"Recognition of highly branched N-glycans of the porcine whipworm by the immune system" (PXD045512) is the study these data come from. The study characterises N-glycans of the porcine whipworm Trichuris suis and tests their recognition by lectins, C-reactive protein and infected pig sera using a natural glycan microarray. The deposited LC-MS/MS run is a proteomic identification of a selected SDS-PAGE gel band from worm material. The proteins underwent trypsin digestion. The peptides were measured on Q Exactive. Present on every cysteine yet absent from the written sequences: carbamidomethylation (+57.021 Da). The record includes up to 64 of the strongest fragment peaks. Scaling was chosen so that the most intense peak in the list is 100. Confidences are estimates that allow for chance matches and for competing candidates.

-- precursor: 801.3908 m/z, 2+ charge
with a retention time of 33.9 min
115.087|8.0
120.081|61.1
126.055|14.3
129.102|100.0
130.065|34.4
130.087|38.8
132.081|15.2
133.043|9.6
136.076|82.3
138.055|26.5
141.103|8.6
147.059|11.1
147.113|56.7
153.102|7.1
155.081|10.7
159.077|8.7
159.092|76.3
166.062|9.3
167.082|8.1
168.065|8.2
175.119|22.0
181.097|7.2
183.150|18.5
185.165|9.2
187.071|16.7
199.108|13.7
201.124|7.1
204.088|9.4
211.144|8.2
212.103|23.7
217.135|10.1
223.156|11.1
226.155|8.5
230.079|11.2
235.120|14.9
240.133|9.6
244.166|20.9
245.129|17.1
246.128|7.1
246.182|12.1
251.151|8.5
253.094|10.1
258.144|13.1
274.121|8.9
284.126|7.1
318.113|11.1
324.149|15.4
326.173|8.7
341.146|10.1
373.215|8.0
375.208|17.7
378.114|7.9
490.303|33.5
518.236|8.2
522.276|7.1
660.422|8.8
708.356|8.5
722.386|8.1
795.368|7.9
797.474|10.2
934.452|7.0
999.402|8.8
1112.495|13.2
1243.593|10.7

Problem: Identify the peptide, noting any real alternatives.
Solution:
1. GEMMDLQHGLPFVK (0.99)

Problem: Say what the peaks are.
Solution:
| m/z | ion |
|---|---|
| 120.081 | imm. F |
| 129.102 | y1-H2O |
| 130.087 | y1-NH3 |
| 147.113 | y1 |
| 159.077 | a2 |
| 187.071 | b2 |
| 246.182 | y2 |
| 318.113 | b3 |
| 378.114 | internal-MMD |
| 490.303 | y4 |
| 708.356 | y12^2 |
| 797.474 | y7 |
| 999.402 | b9 |
| 1112.495 | b10 |

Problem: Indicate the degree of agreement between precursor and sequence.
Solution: Compared with the calculated m/z (801.3944), the error amounts to -4.4 ppm.